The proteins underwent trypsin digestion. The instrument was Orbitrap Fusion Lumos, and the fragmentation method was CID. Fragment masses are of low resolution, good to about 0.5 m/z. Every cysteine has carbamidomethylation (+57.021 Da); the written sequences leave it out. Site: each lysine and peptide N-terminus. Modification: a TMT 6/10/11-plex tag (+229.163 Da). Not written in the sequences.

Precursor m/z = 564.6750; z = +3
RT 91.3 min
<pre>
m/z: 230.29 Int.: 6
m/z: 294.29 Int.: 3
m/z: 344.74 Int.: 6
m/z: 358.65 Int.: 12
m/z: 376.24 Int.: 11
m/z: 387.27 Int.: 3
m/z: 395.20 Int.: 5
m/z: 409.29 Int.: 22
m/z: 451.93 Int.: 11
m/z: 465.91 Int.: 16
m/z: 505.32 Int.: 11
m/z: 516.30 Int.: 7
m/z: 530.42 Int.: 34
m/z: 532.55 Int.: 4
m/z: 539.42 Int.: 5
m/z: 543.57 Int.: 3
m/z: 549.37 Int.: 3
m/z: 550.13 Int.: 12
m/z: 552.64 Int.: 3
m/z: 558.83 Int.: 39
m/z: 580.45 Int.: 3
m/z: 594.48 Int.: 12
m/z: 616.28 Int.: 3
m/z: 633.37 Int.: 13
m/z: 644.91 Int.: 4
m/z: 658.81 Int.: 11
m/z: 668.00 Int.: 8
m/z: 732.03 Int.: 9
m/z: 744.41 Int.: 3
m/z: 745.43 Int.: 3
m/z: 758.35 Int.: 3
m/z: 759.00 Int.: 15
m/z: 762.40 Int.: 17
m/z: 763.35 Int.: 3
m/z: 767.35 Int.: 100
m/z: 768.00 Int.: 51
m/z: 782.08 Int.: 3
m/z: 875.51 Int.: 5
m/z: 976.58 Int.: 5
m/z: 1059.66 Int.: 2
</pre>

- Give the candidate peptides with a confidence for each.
  KETIEQEK
How sure: 0.99

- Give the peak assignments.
  376.24 (y1+), 505.32 (y2+), 633.37 (y3+), 762.40 (y4+), 875.51 (y5+), 976.58 (y6+), 294.29 (b1++), 358.65 (b2++), 409.29 (b3++), 465.91 (b4++), 1059.66 (b5+), 530.42 (b5++), 594.48 (b6++), 658.81 (b7++), 616.28 (y3-NH3+), 744.41 (y4-H2O+), 558.83 (prec-H2O+++), 763.35 (y4+ 13C)

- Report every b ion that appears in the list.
  b1, b2, b3, b4, b5, b6 and b7.

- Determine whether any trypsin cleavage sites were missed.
  The count is 1, after K1.